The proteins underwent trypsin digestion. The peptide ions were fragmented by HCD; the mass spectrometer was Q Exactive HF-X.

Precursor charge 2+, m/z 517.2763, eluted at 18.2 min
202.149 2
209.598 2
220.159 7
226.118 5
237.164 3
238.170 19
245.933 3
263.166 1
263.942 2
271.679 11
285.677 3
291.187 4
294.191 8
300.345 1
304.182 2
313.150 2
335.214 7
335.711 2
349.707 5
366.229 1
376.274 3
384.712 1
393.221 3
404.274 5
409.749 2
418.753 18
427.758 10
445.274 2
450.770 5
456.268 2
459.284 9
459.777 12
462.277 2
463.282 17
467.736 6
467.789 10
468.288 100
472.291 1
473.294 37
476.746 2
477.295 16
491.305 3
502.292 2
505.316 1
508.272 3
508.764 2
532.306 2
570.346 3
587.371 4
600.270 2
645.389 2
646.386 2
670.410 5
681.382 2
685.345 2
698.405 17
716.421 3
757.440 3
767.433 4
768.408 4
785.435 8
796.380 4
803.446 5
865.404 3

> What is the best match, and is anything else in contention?
R[Label:13C(6)]QLS[Phospho]PQSK[Label:2H(4)]
Estimated confidence: confident, 99%
Competing matches: none

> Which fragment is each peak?
ion	m/z
y(2)-H2O	220.159
internal PQ	226.118
y(2)	238.170
b(5)-H3PO4++	285.677
b(2)	291.187
internal PQS	313.150
b(6)-H3PO4++	349.707
y(3)	366.229
a(3)	376.274
b(7)-H3PO4++	393.221
b(3)	404.274
y(4)-H2O	445.274
y(4)	463.282
p-H3PO4++	468.288
b(4)-H3PO4	473.294
p-H2O++	508.272
p-NH3++	508.764
y(5)-H3PO4	532.306
b(5)-H3PO4	570.346
y(6)-H3PO4	645.389
b(6)-H3PO4	698.405
b(7)-H3PO4	785.435
b(6)	796.380
b(7)-H2O	865.404

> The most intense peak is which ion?
Ion: p-H3PO4++. m/z: 468.288. Corresponds to the whole peptide after loss of phosphoric acid.

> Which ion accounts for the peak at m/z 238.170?
Peak m/z 238.170 -> y(2): the last 2 residues (SK), charge 1+.

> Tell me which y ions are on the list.
y2, y3 and y4.